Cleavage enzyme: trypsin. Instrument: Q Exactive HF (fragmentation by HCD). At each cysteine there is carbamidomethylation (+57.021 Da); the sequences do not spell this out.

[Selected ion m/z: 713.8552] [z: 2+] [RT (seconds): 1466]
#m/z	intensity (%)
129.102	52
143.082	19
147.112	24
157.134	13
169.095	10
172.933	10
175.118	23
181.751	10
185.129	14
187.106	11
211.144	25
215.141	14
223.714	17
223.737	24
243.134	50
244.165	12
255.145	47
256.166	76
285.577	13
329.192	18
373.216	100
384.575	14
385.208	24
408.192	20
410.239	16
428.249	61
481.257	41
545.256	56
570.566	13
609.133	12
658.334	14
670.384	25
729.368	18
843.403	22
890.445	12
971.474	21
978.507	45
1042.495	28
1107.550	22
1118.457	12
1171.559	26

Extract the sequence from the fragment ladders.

The neutral mass of the precursor (m/z 713.8552, 2+) is 1425.696 Da.

In the y series, reading runs from the C-terminus and begins at water plus a proton (19.018):
y1 147.112: +128.094 = K
y3 408.192: +261.080 = a gap, perhaps C(+57.02) + T, or M(+15.99) + N
y4 545.256: +137.064 = H
y5 658.334: +113.078 = L/I
y6 729.368: +71.034 = A
y7 843.403: +114.035 = N
y8 971.474: +128.071 = Q
y9 1042.495: +71.021 = A
The whole peptide (MH+) lies 384.21 above the last y ion, matching an unread stretch

For the b series, read from the N-terminus and start from a proton (1.007):
b2 143.082: +142.075 = a gap consistent with A + A
b3 256.166: +113.084 = L/I
b4 385.208: +129.042 = E

Result: {142.075}LEAQNALH{261.080}K, incomplete where a mass is shown. L = Leu or Ile.

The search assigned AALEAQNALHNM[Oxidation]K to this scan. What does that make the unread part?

142.075: AA, 142.074 by calculation
261.080: NM[Oxidation], 261.078 by calculation
Its calculated mass is 1425.703 Da, and the precursor gives 1425.696.

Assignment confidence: confident, 99%
Fragment annotation: y1-H2O 129.102 | b2 143.082 | y1 147.112 | b3 256.166 | b4 385.208 | y3 408.192 | y4 545.256 | y5 658.334 | y6 729.368 | y7 843.403 | y8 971.474 | y9-CH4SO 978.507 | y9 1042.495 | y10-CH4SO 1107.550 | y10 1171.559